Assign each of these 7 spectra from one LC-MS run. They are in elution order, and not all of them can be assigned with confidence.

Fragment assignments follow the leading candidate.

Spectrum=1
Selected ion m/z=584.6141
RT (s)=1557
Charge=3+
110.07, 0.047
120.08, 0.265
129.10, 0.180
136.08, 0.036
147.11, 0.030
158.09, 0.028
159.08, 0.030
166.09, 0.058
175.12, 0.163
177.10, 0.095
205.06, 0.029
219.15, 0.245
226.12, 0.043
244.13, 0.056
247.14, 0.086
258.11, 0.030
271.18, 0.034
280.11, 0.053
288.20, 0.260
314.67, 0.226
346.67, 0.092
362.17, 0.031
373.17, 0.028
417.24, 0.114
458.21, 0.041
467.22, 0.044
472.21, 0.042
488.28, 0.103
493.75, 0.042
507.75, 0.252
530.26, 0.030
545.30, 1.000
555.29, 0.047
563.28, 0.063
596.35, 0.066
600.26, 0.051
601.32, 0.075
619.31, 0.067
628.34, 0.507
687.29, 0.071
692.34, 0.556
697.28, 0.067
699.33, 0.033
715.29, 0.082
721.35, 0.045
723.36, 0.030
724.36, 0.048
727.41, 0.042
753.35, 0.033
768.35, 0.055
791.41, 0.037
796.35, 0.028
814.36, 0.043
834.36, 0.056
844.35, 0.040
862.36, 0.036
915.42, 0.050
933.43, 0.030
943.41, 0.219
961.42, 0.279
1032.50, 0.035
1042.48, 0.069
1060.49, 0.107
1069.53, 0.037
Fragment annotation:
  175.12 y1
  288.20 y2
  417.24 y3
  488.28 y4
  545.30 y5
  692.34 y6
  346.67 y6^2+
  791.41 y7
  753.35 y14^2+
  247.14 b2
  362.17 b3
  619.31 b5
  961.42 b9
  1060.49 b10
  158.09 y1-17
  271.18 y2-17
  628.34 y6-64
  314.67 y6-64^2+
  727.41 y7-64
  1069.53 y11-64
  721.35 y14-64^2+
  943.41 b9-18
  472.21 b9-18^2+
  1042.48 b10-18
  219.15 a2
  933.43 a9
  1032.50 a10
  563.28 precursor-64^3+
  159.08 internal GT
  205.06 internal M[+15.9949]G
  244.13 internal DK
  258.11 internal GAE
  373.17 internal DKE
  120.08 imm F
Call: VFDKESN[-17.0265]GTVM[+15.9949]GAELR (confidence 0.70) / something else (confidence 0.30)

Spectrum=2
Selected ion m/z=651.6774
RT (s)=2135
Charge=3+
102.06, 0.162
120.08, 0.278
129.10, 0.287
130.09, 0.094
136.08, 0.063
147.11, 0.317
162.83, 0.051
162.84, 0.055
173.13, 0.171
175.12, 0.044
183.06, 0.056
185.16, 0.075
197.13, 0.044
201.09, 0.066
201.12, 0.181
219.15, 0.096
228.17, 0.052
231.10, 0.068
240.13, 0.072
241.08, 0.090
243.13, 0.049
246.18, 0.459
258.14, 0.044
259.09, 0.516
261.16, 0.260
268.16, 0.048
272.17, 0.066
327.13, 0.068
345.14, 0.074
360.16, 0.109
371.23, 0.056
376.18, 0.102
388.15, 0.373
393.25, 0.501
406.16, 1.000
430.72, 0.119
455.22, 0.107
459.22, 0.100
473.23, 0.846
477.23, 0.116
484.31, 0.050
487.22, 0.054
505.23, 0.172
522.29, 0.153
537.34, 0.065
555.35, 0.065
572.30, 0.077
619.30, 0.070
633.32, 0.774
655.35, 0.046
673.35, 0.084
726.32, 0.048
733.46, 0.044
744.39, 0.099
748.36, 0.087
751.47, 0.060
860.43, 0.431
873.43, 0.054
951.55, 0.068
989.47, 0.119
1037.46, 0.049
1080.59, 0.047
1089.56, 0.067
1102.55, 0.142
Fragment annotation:
  147.11 y1
  261.16 y2
  376.18 y3
  473.23 y4
  572.30 y5
  673.35 y6
  744.39 y7
  873.43 y8
  258.14 b2
  371.23 b3
  484.31 b4
  555.35 b5
  751.47 b7
  951.55 b9
  1080.59 b10
  129.10 y1-18
  130.09 y1-17
  455.22 y4-18
  655.35 y6-18
  240.13 b2-18
  537.34 b5-18
  733.46 b7-18
  102.06 a1
  268.16 internal APV
  327.13 internal PN[+0.9840]N
Call: EKLIAPVAEEEATVPN[+0.9840]NK (confidence 0.95)
Backbone bonds with an ion: 14 of 17; Species: Homo sapiens

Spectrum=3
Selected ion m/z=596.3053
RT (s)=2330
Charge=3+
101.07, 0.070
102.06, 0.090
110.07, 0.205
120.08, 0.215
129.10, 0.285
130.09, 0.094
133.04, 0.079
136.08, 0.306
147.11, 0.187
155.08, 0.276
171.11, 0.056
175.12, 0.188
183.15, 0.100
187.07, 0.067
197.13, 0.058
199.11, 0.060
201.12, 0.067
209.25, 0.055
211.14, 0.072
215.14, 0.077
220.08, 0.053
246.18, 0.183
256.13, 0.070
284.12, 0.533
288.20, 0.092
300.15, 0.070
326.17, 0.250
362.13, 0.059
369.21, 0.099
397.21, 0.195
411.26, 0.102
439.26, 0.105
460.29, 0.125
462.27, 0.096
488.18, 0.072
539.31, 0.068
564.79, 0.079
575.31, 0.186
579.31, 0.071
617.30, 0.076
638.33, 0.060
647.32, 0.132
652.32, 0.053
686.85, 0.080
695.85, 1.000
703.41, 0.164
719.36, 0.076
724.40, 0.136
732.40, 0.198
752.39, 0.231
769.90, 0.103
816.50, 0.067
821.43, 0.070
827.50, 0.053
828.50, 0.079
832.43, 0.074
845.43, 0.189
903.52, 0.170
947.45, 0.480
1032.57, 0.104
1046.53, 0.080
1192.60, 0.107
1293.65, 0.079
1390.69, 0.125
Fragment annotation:
  175.12 y1
  460.29 y4
  575.31 y5
  703.41 y6
  816.50 y7
  903.52 y8
  1032.57 y9
  1192.60 y10
  1293.65 y11
  647.32 y11^2+
  1390.69 y12
  695.85 y12^2+
  752.39 y13^2+
  845.43 y15^2+
  155.08 b2
  284.12 b3
  397.21 b4
  638.33 y11-18^2+
  686.85 y12-18^2+
  256.13 a3
  369.21 a4
  171.11 internal PT-28
  183.15 internal LP-28
  187.07 internal GE
  197.13 internal TI-18
  199.11 internal PT
  201.12 internal SL
  211.14 internal LP
  215.14 internal TI
  300.15 internal GEL
  488.18 internal PTC[+57.0215]E
  102.06 imm E
  133.04 imm C(cam)
Call: PGELPTC[+57.0215]ESLKDTIAR (confidence 0.99)
Backbone bonds with an ion: 13 of 15; Species: Homo sapiens

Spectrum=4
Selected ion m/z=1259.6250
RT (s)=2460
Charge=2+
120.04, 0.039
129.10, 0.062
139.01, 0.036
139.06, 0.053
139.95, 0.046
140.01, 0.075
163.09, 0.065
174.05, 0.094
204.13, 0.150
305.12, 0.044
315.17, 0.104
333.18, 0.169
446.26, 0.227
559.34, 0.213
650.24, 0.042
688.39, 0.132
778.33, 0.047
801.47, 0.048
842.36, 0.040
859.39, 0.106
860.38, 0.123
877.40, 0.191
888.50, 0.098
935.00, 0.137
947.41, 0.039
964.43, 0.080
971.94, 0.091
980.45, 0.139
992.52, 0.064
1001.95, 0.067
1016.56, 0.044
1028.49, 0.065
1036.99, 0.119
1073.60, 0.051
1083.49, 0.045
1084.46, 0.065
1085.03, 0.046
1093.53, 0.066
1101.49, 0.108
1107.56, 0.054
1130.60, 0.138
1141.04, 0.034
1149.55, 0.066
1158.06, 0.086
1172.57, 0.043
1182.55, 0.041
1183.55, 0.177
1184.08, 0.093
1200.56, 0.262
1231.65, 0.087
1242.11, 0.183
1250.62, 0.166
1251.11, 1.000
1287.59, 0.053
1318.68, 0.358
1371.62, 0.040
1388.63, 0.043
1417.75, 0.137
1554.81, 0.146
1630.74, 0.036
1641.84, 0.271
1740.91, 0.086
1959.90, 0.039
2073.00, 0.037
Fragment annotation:
  204.13 y2
  333.18 y3
  446.26 y4
  559.34 y5
  688.39 y6
  801.47 y7
  888.50 y8
  1016.56 y10
  1130.60 y12
  1231.65 y13
  1318.68 y14
  1417.75 y15
  1554.81 y16
  1641.84 y17
  1740.91 y18
  935.00 y19^2+
  992.52 y20^2+
  1107.56 y22^2+
  305.12 b2
  650.24 b5
  778.33 b6
  877.40 b7
  964.43 b8
  1101.49 b9
  1200.56 b10
  1287.59 b11
  1388.63 b12
  1630.74 b16
  859.39 b17^2+
  1959.90 b19
  980.45 b19^2+
  2073.00 b20
  1036.99 b20^2+
  1093.53 b21^2+
  1158.06 b22^2+
  129.10 y1-18
  315.17 y3-18
  860.38 b7-17
  947.41 b8-17
  1083.49 b9-18
  1084.46 b9-17
  1182.55 b10-18
  1371.62 b12-17
  971.94 b19-17^2+
  1028.49 b20-17^2+
  1085.03 b21-17^2+
  1149.55 b22-17^2+
  163.09 a1
  1172.57 a10
  1250.62 precursor-18^2+
  1251.11 precursor-17^2+
Call: W[+3.9949]NTEDKVSHVSTGGGASLELLEGK (confidence 0.90)
Backbone bonds with an ion: 18 of 23

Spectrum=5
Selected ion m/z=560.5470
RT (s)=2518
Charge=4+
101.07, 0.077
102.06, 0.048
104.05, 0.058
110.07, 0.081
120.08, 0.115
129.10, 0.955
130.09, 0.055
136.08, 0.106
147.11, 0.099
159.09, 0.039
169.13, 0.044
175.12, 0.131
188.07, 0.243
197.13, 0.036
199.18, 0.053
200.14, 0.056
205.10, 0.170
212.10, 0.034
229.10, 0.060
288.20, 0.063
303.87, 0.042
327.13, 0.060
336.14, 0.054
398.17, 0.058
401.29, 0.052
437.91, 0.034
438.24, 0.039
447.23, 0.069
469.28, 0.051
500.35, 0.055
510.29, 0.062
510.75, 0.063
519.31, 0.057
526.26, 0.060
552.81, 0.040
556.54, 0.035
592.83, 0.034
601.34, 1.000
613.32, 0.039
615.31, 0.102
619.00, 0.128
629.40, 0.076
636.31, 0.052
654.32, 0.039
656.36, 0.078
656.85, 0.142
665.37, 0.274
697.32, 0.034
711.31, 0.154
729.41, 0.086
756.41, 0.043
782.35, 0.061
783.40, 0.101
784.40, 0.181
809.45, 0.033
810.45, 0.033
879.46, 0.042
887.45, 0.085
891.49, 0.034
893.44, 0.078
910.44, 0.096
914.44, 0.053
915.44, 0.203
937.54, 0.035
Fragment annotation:
  175.12 y1
  288.20 y2
  401.29 y3
  500.35 y4
  629.40 y5
  891.49 y7
  552.81 y9^2+
  601.34 y10^2+
  665.37 y11^2+
  729.41 y12^2+
  510.29 y13^3+
  879.46 y15^2+
  619.00 y16^3+
  711.31 b6
  782.35 b7
  910.44 b8
  592.83 y10-17^2+
  656.36 y11-18^2+
  656.85 y11-17^2+
  510.75 b9-18^2+
  229.10 a2
  200.14 internal AK
  212.10 internal PN
  327.13 internal PND
  398.17 internal PNDA
  526.26 internal PNDAK
  654.32 internal PNDAKQ
  101.07 imm Q
  102.06 imm E
  120.08 imm F
Call: C[+39.9949]IKPNDAKQPGRFDEVLIR (confidence 0.70) / something else (confidence 0.30)

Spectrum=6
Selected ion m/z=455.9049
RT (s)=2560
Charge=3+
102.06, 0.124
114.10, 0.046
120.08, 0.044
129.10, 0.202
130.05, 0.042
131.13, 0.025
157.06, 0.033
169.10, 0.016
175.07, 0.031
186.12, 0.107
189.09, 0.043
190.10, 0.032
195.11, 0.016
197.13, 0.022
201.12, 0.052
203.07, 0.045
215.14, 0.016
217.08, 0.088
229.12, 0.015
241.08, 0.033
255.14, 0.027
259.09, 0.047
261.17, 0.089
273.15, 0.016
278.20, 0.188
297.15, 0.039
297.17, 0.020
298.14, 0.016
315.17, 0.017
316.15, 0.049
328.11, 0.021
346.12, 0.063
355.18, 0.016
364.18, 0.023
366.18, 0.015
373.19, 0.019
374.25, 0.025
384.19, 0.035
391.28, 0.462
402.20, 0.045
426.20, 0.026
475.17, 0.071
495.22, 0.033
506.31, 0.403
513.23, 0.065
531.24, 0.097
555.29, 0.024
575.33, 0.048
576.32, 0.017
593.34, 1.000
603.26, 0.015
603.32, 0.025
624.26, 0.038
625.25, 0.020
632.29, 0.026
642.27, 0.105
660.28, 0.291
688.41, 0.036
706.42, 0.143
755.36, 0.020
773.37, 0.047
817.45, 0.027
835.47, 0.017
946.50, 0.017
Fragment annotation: no assignments
Call: none found

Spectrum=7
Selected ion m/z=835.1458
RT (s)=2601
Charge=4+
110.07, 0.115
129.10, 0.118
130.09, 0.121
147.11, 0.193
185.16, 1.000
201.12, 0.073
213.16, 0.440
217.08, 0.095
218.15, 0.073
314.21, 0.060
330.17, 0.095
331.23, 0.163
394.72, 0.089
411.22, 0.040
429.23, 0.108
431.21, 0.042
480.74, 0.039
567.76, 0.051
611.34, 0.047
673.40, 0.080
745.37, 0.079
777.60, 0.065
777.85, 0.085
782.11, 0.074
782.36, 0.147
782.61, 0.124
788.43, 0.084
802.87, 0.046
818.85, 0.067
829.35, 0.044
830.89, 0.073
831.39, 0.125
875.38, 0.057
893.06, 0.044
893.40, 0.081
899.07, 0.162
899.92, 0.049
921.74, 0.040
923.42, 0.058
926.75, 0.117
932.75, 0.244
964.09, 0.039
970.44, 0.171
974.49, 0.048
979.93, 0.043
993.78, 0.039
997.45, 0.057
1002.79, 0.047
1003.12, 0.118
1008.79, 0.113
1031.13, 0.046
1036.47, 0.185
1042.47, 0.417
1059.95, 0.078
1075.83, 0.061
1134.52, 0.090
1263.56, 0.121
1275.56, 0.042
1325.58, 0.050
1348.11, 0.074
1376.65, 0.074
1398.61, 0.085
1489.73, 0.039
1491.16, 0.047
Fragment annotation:
  147.11 y1
  218.15 y2
  331.23 y3
  673.40 y6
  788.43 y7
  394.72 y7^2+
  974.49 y9
  1134.52 y10
  567.76 y10^2+
  1263.56 y11
  1376.65 y12
  1489.73 y13
  745.37 y13^2+
  831.39 y15^2+
  899.92 y16^2+
  979.93 y17^2+
  1059.95 y18^2+
  1348.11 y23^2+
  899.07 y23^3+
  1398.61 y24^2+
  932.75 y24^3+
  970.44 y25^3+
  1008.79 y26^3+
  1042.47 y27^3+
  782.11 y27^4+
  213.16 b2
  314.21 b3
  429.23 b4
  1003.12 b26^3+
  129.10 y1-18
  130.09 y1-17
  201.12 y2-17
  411.22 b4-18
  185.16 a2
  830.89 precursor-17^4+
  217.08 internal TD
  330.17 internal TDL
  431.21 internal TDLT
  110.07 imm H
  782.36 y27^4+ isotope
  782.61 y27^4+ 2nd isotope
Call: LVTDLTKVHTE[-18.0106]C[+57.0215]C[+57.0215]HGDLLEC[+57.0215]ADDRADLAK (confidence 0.55) / LVTDLTKVHT[-18.0106]EC[+57.0215]C[+57.0215]HGDLLEC[+57.0215]ADDRADLAK (confidence 0.15) / LVTDLT[-18.0106]KVHTEC[+57.0215]C[+57.0215]HGDLLEC[+57.0215]ADDRADLAK (confidence 0.05) / something else (confidence 0.25)

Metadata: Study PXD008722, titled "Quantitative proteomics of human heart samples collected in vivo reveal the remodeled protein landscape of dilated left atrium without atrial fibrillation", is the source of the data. The sample derives from Homo sapiens. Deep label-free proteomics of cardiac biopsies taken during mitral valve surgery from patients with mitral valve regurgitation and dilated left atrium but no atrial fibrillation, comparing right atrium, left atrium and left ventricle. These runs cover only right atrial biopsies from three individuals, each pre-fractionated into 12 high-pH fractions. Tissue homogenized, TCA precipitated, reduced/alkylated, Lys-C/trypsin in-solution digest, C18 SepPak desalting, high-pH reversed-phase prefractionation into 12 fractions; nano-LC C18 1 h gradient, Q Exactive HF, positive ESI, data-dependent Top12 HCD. Experimental condition: material: right atrium biopsy; clinical group: mitral valve regurgitation; fraction: 12. The digesting enzyme was trypsin. Method used for fragmentation: HCD.